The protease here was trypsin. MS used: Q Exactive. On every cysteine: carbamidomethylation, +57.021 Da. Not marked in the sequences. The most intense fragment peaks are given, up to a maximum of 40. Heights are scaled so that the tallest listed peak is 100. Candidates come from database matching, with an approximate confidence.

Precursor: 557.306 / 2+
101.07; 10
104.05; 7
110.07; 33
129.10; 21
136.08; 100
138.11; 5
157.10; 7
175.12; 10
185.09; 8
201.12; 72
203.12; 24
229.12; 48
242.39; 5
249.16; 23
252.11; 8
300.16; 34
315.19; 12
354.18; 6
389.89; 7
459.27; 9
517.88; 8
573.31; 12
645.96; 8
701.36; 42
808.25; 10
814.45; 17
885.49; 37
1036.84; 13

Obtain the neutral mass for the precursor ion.
With 1.00728 as the proton mass, (m/z − 1.00728) × 2 = 1112.597 Da.

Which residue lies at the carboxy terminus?
Arginine, R.

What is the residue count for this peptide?
Peptide length = 11 residues.

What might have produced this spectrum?
DIAIQNGGGLR
Confidence: very strong, 99%
Not ruled out: none

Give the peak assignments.
175.12 [y1] | 459.27 [y5] | 573.31 [y6] | 701.36 [y7] | 814.45 [y8] | 885.49 [y9] | 229.12 [b2] | 300.16 [b3] | 201.12 [a2] | 101.07 [Q immonium]

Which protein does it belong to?
5'-Nucleotidase C-terminal domain-containing protein (HMPREF9195_01411, A0AA87NRB0, Treponema medium), residues 383 to 393; number of other genes with the same peptide: 1.

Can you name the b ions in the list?
b2 and b3.

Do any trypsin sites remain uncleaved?
None were missed.

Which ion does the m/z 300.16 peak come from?
You are looking at b3 at m/z 300.16, which corresponds to the first 3 residues (DIA), charge 1+.